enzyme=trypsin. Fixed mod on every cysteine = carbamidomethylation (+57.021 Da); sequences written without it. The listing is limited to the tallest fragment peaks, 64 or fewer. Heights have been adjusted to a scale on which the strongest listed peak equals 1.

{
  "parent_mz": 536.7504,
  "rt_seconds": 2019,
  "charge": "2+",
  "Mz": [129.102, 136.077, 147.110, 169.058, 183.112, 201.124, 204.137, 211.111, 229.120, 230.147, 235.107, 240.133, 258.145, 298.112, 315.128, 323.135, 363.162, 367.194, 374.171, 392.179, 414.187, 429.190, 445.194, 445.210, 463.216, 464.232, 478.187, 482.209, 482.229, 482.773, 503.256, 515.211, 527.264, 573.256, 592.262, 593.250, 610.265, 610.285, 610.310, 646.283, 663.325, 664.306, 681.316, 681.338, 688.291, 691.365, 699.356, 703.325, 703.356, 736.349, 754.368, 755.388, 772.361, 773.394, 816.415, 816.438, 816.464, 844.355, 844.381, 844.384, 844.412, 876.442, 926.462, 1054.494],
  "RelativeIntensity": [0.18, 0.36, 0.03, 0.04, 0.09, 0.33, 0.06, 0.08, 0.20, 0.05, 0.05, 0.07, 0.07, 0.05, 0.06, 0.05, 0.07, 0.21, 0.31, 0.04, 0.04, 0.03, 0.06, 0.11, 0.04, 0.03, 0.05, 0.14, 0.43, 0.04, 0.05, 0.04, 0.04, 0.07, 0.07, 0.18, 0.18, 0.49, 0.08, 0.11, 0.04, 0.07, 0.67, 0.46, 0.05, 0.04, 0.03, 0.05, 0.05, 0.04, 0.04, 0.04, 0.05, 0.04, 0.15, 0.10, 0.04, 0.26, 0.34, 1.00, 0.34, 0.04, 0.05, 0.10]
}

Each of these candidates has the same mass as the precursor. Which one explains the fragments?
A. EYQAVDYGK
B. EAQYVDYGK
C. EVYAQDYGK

EVYAQDYGK, candidate C. Ion types: b and y; matched: 3 for A, 3 for B and 9 for C.

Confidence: high
Fragment matches: y1-H2O = 129.102 | imm Y = 136.077 | a2 = 201.124 | y2 = 204.137 | b2-H2O = 211.111 | b2 = 229.120 | int YA = 235.107 | int AQD = 315.128 | y3 = 367.194 | b3-H2O = 374.171 | b3 = 392.179 | y7-NH3²⁺ = 414.187 | b4-H2O = 445.210 | b4 = 463.216 | y4 = 482.229 | b5-H2O = 573.256 | y5-H2O = 592.262 | y5-NH3 = 593.250 | y5 = 610.285 | y6-NH3 = 664.306 | y6 = 681.316 | b6-H2O = 688.291 | y7 = 844.384